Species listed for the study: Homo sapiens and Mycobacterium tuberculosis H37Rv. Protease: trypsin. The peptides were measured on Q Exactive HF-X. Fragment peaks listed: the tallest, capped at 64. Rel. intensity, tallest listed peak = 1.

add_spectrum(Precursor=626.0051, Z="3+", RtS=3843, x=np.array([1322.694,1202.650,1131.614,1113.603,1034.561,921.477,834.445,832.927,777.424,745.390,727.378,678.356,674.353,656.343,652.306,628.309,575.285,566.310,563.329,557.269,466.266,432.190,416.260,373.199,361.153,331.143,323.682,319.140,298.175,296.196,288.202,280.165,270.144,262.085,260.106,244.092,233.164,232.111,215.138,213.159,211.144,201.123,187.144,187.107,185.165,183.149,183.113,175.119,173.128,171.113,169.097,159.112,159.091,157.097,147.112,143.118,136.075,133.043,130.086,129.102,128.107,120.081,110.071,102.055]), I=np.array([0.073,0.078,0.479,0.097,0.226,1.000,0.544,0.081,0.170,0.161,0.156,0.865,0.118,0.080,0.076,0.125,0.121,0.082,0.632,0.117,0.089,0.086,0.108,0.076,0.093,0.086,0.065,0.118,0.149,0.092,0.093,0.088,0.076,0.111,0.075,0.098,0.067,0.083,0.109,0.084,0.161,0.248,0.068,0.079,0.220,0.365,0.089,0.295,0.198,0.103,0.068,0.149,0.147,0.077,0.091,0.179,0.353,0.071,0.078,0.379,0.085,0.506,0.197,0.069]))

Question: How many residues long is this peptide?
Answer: 17 residues.

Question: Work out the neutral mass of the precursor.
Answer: First m/z − 1.00728, then × 3: 1874.993 Da.

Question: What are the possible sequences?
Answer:
1. VTLTC[+57.0215]VAPLSGVDFQLR [very high, 99%]

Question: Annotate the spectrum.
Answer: 120.081 -> immonium F | 129.102 -> int GV-CO | 133.043 -> immonium C(cam) | 143.118 -> int VA-CO | 157.097 -> int GV | 169.097 -> int AP | 171.113 -> int VA | 173.128 -> a2 | 175.119 -> y1 | 183.113 -> b2-H2O | 183.149 -> int PL-CO | 187.144 -> int TL-CO | 201.123 -> b2 | 211.144 -> int PL | 215.138 -> int TL | 232.111 -> int C[+57.0215]V-CO | 260.106 -> int C[+57.0215]V | 262.085 -> int TC[+57.0215] | 280.165 -> int PLS-H2O | 288.202 -> y2 | 296.196 -> b3-H2O | 298.175 -> int PLS | 331.143 -> int C[+57.0215]VA | 361.153 -> int TC[+57.0215]V | 416.260 -> y3 | 432.190 -> int TC[+57.0215]VA | 557.269 -> b5-H2O | 563.329 -> y4 | 566.310 -> y10++ | 575.285 -> b5 | 656.343 -> b6-H2O | 674.353 -> b6 | 678.356 -> y5 | 727.378 -> b7-H2O | 745.390 -> b7 | 777.424 -> y6 | 834.445 -> y7 | 921.477 -> y8 | 1034.561 -> y9 | 1113.603 -> y10-H2O | 1131.614 -> y10 | 1202.650 -> y11

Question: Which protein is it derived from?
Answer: Alpha-1B-glycoprotein (A1BG, P04217, Homo sapiens), residues 228 to 244.

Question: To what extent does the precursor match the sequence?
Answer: Using the theoretical m/z of 626.0047, one obtains an error of +0.6 ppm.

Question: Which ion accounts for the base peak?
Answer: Assignment for m/z 921.477: y8, i.e. the last 8 residues (SGVDFQLR), charge 1+.

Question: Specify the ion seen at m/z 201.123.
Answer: What appears at m/z 201.123 is b2, namely the first 2 residues (VT), charge 1+.